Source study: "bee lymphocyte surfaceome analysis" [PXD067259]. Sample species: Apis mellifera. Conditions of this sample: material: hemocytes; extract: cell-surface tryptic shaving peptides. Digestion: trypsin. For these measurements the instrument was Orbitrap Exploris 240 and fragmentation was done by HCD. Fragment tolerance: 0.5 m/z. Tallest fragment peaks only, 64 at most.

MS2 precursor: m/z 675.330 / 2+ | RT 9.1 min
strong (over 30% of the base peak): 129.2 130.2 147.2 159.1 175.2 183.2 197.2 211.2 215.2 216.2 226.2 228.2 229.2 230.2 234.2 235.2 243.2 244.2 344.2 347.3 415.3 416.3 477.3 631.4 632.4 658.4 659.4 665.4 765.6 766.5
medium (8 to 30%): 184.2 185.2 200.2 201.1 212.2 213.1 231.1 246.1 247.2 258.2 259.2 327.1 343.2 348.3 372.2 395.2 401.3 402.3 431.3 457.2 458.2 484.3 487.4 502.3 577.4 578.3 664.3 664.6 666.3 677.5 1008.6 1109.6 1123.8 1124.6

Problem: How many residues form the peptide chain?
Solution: Peptide length = 12 residues.

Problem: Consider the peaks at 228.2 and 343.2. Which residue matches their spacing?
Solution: Taking the difference yields 115.0, in agreement with aspartate (D), residue mass 115.0.

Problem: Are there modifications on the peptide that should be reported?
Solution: No, there is none to report.

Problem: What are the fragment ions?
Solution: 129.2 is y1-H2O+ | 147.2 is y1+ | 200.2 is a2+ | 211.2 is b2-NH3+ | 228.2 is b2+ | 234.2 is y2+ | 343.2 is b3+ | 347.3 is y3+ | 457.2 is b4+ | 577.4 is y5+ | 765.6 is y7+

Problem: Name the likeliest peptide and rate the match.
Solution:
#1 LNDNQTSTEISK (confidence 0.99)